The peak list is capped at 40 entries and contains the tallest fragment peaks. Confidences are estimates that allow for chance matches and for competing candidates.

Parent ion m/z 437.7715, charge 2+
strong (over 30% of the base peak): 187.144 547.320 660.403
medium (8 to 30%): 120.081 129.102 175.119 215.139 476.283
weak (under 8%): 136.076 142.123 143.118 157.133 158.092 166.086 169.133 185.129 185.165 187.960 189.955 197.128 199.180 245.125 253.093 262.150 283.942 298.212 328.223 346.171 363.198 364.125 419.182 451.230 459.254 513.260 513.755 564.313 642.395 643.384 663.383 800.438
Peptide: TLLALTSR
Confidence in the match: 0.99
Mods: none; Molecular formula: C38H71N11O12; Mass error: +0.1 ppm; Share of listed intensity explained: 78%; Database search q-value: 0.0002; Organism: Salpingoeca rosetta; Observed mass: 873.528 Da; Residues whose order the peaks leave open: T1-L2
Fragment ions: 175.119 [y1 +R], 262.150 [y2 +S], 363.198 [y3 +T], 476.283 [y4 +L], 547.320 [y5 +A], 660.403 [y6 +L], 215.139 [b2 +TL], 328.223 [b3 +L], 158.092 [y1-NH3], 245.125 [y2-NH3], 346.171 [y3-NH3], 459.254 [y4-NH3], 642.395 [y6-H2O], 197.128 [b2-H2O], 187.144 [a2], 157.133 [internal LA-CO], 185.129 [internal LA], 298.212 [internal LLA]
Another precursor seems to contribute: GVIQDHVLFER [z=3] - 451.230 [y3], 564.313 [y4], 663.383 [y5], 800.438 [y6]

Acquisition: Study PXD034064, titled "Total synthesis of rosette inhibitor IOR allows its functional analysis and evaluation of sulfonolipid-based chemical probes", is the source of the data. Protease for the digest: trypsin.